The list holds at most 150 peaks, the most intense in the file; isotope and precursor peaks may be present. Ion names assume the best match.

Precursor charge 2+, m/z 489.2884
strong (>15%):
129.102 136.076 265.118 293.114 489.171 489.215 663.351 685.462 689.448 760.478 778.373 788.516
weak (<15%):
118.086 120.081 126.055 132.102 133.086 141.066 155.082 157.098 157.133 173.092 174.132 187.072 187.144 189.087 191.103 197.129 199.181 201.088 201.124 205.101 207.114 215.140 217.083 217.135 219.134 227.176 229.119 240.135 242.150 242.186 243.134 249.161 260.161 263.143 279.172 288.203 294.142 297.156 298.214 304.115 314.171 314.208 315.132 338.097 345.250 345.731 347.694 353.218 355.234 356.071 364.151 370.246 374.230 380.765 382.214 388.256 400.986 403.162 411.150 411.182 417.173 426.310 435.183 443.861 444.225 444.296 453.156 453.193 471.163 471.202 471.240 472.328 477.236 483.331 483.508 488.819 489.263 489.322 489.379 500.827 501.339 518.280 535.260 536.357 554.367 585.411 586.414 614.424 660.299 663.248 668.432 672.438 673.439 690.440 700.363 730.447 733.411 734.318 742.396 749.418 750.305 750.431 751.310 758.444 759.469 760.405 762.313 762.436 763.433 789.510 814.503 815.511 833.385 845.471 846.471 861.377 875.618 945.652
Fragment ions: 132.10 -> y1, 136.08 -> imm Y, 242.15 -> y2-H2O, 243.13 -> y2-NH3, 260.16 -> y2, 265.12 -> a2, 293.11 -> b2, 298.21 -> internal ALL, 314.17 -> internal EAL, 364.15 -> b3, 370.25 -> y3-H2O, 388.26 -> y3, 426.31 -> internal ALLK, 477.24 -> b4, 483.33 -> y4-H2O, 501.34 -> y4, 614.42 -> y5, 668.43 -> y6-NH3, 685.46 -> y6, 814.50 -> y7, 815.51 -> y7 M+1
Suggested sequence: YEALLKQI - 0.99
Mods: none | Formula: C46H76N10O13 | Calculated mass: 976.5593 Da | Precursor error: +3.0 ppm | Explained intensity: 24% | Backbone bonds with an ion: 7 of 7 | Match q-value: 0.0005 | Protein match: CDK5 regulatory subunit-associated protein 2 (CDK5RAP2, Q96SN8) | Taxon: Homo sapiens

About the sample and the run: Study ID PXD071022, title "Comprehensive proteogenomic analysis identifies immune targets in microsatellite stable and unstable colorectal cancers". Sampled organism(s): Homo sapiens. Recorded for this sample: material: primary tumor tissue (large intestine); clinical group: mucinous adenocarcinoma; extract: HLA class I peptides (W6/32 immunoprecipitation). The experiment did not involve protease digestion of the sample. Instrument for these spectra: Orbitrap Ascend.